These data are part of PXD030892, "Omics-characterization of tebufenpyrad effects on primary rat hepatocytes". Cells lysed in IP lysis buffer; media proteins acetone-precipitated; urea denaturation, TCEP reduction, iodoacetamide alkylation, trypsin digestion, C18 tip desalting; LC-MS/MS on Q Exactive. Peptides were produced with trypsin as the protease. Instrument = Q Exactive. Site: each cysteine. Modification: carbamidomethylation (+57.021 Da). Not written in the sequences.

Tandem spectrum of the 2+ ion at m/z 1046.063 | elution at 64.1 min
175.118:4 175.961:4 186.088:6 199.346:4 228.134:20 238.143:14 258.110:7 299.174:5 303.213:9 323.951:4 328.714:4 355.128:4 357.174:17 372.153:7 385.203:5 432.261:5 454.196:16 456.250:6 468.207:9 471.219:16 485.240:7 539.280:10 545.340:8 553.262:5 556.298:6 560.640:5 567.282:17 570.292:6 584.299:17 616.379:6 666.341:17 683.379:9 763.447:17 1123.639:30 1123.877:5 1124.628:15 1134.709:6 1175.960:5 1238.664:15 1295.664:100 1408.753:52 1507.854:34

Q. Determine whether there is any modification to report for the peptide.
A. None to report.

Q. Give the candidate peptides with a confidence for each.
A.
* LNAGEVVIGDGGFVFALEKR, confident, 99%

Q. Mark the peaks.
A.
  175.118 y1+
  303.213 y2+
  432.261 y3+
  545.340 y4+
  616.379 y5+
  763.447 y6+
  1123.639 y10+
  1238.664 y11+
  1295.664 y12+
  1408.753 y13+
  1507.854 y14+
  228.134 b2+
  299.174 b3+
  485.240 b5+
  584.299 b6+
  683.379 b7+
  468.207 b5-NH3+
  567.282 b6-NH3+
  666.341 b7-NH3+
  186.088 internal NA
  258.110 internal AGE
  372.153 internal NAGE